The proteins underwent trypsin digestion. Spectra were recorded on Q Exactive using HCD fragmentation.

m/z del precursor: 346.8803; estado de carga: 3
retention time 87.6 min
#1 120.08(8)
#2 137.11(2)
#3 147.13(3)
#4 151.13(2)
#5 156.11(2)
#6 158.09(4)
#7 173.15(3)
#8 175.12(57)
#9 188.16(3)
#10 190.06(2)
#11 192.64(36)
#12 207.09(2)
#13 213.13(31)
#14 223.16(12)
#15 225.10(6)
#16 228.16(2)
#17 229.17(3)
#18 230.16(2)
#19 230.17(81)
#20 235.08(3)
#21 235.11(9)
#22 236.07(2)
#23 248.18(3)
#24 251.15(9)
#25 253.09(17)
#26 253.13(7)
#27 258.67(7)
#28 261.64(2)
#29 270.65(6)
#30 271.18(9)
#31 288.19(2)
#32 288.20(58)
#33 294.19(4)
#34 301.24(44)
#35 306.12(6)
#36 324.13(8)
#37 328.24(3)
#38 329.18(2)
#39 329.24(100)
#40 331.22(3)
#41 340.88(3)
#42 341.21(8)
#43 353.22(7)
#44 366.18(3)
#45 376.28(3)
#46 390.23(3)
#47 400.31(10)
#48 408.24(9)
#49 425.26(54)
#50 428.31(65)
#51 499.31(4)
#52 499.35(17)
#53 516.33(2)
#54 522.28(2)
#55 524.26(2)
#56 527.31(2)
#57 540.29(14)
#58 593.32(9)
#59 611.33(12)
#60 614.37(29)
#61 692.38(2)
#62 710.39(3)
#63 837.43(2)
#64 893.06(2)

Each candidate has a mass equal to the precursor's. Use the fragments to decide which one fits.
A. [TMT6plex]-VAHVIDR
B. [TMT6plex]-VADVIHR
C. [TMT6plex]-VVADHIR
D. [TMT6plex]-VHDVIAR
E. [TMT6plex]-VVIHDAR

Answer: C, [TMT6plex]-VVADHIR. Matching b and y ions: 3 for A, 6 for B, 12 for C, 3 for D and 5 for E.

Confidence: confident, 99%
Peak labels: 329.24 is b1, 230.17 is cleaved tag, 428.31 is b2, 288.20 is y2, 175.12 is y1, 425.26 is y3, 301.24 is a1, 213.13 is y3++, 614.37 is b4, 253.09 is int. DH, 499.35 is b3, 540.29 is y4, 223.16 is int. HI-CO, 611.33 is y5, 400.31 is a2, 251.15 is int. HI, 408.24 is y3-NH3, 593.32 is y5-H2O, 271.18 is y2-NH3, 324.13 is int. ADH, 270.65 is y4++, 225.10 is int. DH-CO, 158.09 is y1-NH3, 366.18 is int. DHI, 710.39 is y6, 340.88 is prec-H2O+++, 692.38 is y6-H2O, 522.28 is y4-H2O, 261.64 is y4-H2O++